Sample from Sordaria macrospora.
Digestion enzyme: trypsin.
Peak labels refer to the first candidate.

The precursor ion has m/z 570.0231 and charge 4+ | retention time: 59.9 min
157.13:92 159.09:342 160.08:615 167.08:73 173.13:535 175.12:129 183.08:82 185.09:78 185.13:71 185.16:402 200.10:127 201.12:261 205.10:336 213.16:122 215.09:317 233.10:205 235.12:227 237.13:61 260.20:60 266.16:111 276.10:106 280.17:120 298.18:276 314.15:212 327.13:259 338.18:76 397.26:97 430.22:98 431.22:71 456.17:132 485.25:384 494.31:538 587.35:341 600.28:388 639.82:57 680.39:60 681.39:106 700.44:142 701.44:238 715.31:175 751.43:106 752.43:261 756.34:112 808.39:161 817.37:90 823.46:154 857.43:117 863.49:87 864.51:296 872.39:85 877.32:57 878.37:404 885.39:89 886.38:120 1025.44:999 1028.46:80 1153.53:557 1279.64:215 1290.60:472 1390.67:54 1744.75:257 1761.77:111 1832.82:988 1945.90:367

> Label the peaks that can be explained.
y1 175.12
y2 338.18
y3 485.25
y4 600.28
y5 715.31
y6 878.37
y7 1025.44
y8 1153.53
y9 1290.60
y12++ 817.37
y13 1761.77
y14 1832.82
y15 1945.90
b2 233.10
y13-NH3 1744.75
y13-H2O++ 872.39
b2-H2O 215.09
b3-H2O 314.15
a2 205.10
internal-IA-CO 157.13
internal-TV-CO 173.13
internal-IA 185.13
internal-VI-CO 185.16
internal-AQ 200.10
internal-TV 201.12
internal-VI 213.16
internal-VH 237.13
internal-HK 266.16

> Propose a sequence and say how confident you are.
MTVIAQEDVHKFYDDFYR (0.99)

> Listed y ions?
y1, y2, y3, y4, y5, y6, y7, y8, y9, y12, y13, y14 and y15.

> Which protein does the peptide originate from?
Alpha-galactosidase (SMACR_05810, A0A8S8ZLT1), residues 463 to 480.

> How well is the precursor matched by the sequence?
Since the calculated m/z is 570.0216, the error works out to +2.7 ppm.

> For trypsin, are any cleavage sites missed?
1, located after K11.